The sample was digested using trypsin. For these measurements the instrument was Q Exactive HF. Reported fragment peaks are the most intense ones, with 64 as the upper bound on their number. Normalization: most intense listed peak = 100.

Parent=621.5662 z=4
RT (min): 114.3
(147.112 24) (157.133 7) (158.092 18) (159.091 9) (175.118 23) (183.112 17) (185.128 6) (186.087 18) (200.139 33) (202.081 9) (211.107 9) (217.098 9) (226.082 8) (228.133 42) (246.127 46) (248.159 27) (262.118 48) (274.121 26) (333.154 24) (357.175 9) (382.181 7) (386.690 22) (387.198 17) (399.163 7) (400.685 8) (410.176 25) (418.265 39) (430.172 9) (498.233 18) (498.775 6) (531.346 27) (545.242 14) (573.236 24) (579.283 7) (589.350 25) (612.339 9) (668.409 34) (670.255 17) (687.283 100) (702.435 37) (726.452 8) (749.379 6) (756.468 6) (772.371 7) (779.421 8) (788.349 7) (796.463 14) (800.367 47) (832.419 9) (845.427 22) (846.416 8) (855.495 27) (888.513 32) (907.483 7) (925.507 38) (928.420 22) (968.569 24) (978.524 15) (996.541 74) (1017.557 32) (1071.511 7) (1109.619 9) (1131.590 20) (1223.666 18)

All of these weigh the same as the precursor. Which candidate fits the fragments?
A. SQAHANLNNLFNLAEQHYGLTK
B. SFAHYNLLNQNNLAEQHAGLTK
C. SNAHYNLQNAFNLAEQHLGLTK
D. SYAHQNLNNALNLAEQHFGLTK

Answer C: SNAHYNLQNAFNLAEQHLGLTK. Ion types: b and y; matched: 3 for A, 3 for B, 19 for C and 4 for D.

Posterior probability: 0.99
Annotation: [(147.112, "y1"), (157.133, "internal LA-CO"), (158.092, "internal NA-CO"), (185.128, "internal LA"), (186.087, "internal NA"), (200.139, "internal NL-CO"), (202.081, "b2"), (228.133, "internal NL"), (248.159, "y2"), (262.118, "internal FN"), (333.154, "internal NAF"), (382.181, "a4"), (400.685, "b7^2"), (410.176, "b4"), (418.265, "y4"), (498.775, "y9^2"), (531.346, "y5"), (545.242, "a5"), (573.236, "b5"), (612.339, "y11^2"), (668.409, "y6"), (670.255, "b6-NH3"), (687.283, "b6"), (772.371, "a7"), (796.463, "y7"), (800.367, "b7"), (907.483, "y8-H2O"), (925.507, "y8"), (928.420, "b8"), (978.524, "y9-H2O"), (996.541, "y9"), (1109.619, "y10"), (1223.666, "y11")]